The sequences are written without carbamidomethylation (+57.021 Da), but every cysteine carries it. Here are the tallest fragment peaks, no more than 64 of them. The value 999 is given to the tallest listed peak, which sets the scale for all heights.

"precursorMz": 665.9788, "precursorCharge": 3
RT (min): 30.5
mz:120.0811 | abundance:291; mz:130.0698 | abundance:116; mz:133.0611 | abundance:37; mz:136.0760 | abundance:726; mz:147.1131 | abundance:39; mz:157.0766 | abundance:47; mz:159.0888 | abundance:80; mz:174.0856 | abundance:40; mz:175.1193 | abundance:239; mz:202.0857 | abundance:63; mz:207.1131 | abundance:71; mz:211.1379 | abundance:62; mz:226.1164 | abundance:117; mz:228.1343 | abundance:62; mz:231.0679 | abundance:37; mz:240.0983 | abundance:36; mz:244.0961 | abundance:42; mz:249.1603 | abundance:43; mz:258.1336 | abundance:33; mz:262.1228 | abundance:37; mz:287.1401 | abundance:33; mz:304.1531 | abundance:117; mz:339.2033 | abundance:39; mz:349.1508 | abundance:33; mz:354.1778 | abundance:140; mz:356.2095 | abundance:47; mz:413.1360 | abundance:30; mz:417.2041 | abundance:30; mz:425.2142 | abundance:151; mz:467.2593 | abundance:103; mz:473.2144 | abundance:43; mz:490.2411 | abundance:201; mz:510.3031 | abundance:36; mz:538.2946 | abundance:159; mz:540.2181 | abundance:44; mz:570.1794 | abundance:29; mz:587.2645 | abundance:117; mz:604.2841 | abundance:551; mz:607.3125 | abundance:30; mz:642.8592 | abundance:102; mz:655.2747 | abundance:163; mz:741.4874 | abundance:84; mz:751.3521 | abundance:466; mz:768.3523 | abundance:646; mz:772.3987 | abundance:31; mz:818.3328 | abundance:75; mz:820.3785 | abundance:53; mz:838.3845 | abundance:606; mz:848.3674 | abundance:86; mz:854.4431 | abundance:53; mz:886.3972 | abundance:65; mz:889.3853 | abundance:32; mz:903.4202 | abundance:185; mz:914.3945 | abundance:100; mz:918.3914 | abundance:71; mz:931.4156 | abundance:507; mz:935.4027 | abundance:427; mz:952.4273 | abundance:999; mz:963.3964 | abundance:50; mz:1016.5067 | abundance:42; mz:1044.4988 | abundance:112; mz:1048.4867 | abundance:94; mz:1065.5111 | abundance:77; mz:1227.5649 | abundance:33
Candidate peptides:
1. LPQQAN(+0.98)DYLNSFNWER (confidence 95%)
PTMs: deamidation on N6
Cleavages seen: 11 of 15
Neutral mass: 1994.915 Da
Order not fixed by the main ion series: L1-Q3, N6-D7, W14-E15
Peak annotations: 175.12 (y1), 490.24 (y3), 604.28 (y4), 751.35 (y5), 838.38 (y6), 952.43 (y7), 1065.51 (y8), 339.20 (b3), 467.26 (b4), 538.29 (b5), 768.35 (b7), 931.42 (b8), 1044.50 (b9), 473.21 (y3-NH3), 820.38 (y6-H2O), 935.40 (y7-NH3), 1048.49 (y8-NH3), 914.39 (b8-NH3), 1227.56 (b11-H2O), 510.30 (a5), 903.42 (a8), 1016.51 (a9), 226.12 (internal PQ), 228.13 (internal LN), 349.15 (internal NSF), 354.18 (internal PQQ), 425.21 (internal PQQA), 120.08 (immonium F), 136.08 (immonium Y)

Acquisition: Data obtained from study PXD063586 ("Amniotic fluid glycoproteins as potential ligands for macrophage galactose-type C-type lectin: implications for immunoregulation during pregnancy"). In terms of species, the sample is from Homo sapiens. Protease for the digest: trypsin. Mass spectrometer used: Orbitrap Exploris 480.